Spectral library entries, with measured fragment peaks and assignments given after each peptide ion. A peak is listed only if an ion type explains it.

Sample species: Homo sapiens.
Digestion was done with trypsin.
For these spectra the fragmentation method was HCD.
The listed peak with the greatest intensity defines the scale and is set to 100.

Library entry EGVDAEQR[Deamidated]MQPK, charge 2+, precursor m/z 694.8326
101.072 11 imm Q
102.056 14 a1
129.103 35 y1-H2O
130.087 12 y1-NH3
147.114 30 y1
159.077 13 a2
169.062 14 b2-H2O
173.093 3 AE-CO internal
187.072 66 b2
187.109 57 VD-CO internal
201.088 11 AE internal
215.104 18 VD internal
226.120 7 QP internal
226.156 14 y2-H2O
240.099 5 EQ-H2O internal
244.167 100 y2
258.110 8 EQ internal
258.147 9 a3
268.131 22 b3-H2O
272.125 6 GVD internal
286.139 11 b3
316.116 7 DAE internal
354.215 14 y3-H2O
355.200 20 y3-NH3
372.226 18 y3
383.159 50 b4-H2O
401.167 11 b4
417.192 5 QR[Deamidated]M internal
444.210 4 a5
454.196 23 b5-H2O
472.206 7 b5
503.268 33 y4
583.242 11 b6-H2O
643.326 11 y5-NH3
660.352 17 y5
771.388 21 y6-NH3
788.412 21 y6
899.444 3 y7-H2O
900.430 21 y7-NH3
917.459 35 y7
971.473 13 y8-NH3
988.494 18 y8
1086.495 22 y9-NH3
1103.520 35 y9
Probability: 0.99

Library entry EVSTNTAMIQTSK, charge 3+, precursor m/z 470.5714
101.072 10 imm Q
102.056 13 a1
104.054 36 imm M
129.103 26 y1-H2O
130.087 12 y1-NH3
145.098 5 TA-CO internal
147.114 26 y1
161.093 12 ST-CO internal
171.077 14 ST-H2O internal
173.093 5 TA internal
187.109 5 VS internal
188.104 6 TN-CO internal
189.088 12 ST internal
198.088 10 TN-H2O internal
201.124 34 a2
211.109 20 b2-H2O
212.103 8 QT-H2O internal
216.099 20 TN internal
216.136 4 y2-H2O
217.138 19 MI-CO internal
229.119 9 b2
230.114 6 QT internal
234.146 21 y2
242.151 11 IQ internal
245.132 6 MI internal
285.121 5 STN-H2O internal
288.673 5 y5++
298.141 11 b3-H2O
303.132 6 STN internal
317.148 6 TNT internal
335.194 43 y3
343.200 4 IQT internal
373.191 8 MIQ internal
399.189 7 b4-H2O
404.180 8 STNT internal
445.243 19 y4-H2O
446.225 26 y4-NH3
463.253 39 y4
474.240 5 MIQT internal
488.252 7 y9-H2O++
513.233 8 b5-H2O
531.244 4 b5
576.338 62 y5
614.281 26 b6-H2O
632.291 9 b6
685.320 4 b7-H2O
689.369 5 y6-H2O
707.380 100 y6
778.417 24 y7
879.461 6 y8
975.499 4 y9-H2O
Probability: 0.99